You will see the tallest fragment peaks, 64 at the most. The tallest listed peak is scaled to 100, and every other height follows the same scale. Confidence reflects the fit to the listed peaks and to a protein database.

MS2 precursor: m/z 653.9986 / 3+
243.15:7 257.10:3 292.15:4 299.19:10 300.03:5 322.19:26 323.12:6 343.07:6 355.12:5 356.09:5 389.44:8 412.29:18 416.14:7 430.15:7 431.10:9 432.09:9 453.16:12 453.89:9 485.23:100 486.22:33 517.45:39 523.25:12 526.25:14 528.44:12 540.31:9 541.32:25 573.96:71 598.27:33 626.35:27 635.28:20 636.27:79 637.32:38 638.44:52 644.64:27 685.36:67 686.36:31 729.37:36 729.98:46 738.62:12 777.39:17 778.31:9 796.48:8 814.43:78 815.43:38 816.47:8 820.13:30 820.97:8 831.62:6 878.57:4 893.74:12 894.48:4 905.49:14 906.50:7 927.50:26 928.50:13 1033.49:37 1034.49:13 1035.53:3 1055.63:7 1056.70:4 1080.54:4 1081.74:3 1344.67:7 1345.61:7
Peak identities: {"y2": 322.19, "y3": 485.23, "y3++": 243.15, "y4": 598.27, "y5": 685.36, "y6": 814.43, "y7": 927.50, "y8": 1055.63, "y8++": 528.44, "y13++": 831.62, "b2": 299.19, "b3": 412.29, "b6": 777.39, "b6++": 389.44, "b7": 905.49, "b7++": 453.16, "b8": 1033.49, "b8++": 517.45, "b9++": 573.96, "b10++": 638.44, "b12++": 738.62, "b13++": 820.13, "b14++": 893.74, "y6-H2O": 796.48, "b11-H2O": 1344.67, "b11-NH3": 1345.61, "b12-H2O++": 729.37, "y3 13C": 486.22, "y5 13C": 686.36, "b6 13C": 778.31, "y6 13C": 815.43, "b7 13C": 906.50, "y7 13C": 928.50, "b8 13C": 1034.49, "y8 13C": 1056.70}
Assignment: (cam)-LQISDYQQLESIYFR - 0.70
Observed mass: 1958.974 Da

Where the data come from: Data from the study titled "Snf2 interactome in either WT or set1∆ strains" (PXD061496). Species: Saccharomyces cerevisiae. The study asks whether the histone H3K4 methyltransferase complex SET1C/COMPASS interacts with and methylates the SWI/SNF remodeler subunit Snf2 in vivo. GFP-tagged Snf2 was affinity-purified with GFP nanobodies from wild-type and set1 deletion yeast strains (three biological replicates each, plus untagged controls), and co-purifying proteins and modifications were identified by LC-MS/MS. Recorded for this sample: material: Snf2-GFP affinity purification; extract: GFP nanobody pull-down, in-gel trypsin digest. Digestion was done with trypsin. Acquisition instrument: Orbitrap Fusion. Fragment tolerance: 0.5 m/z.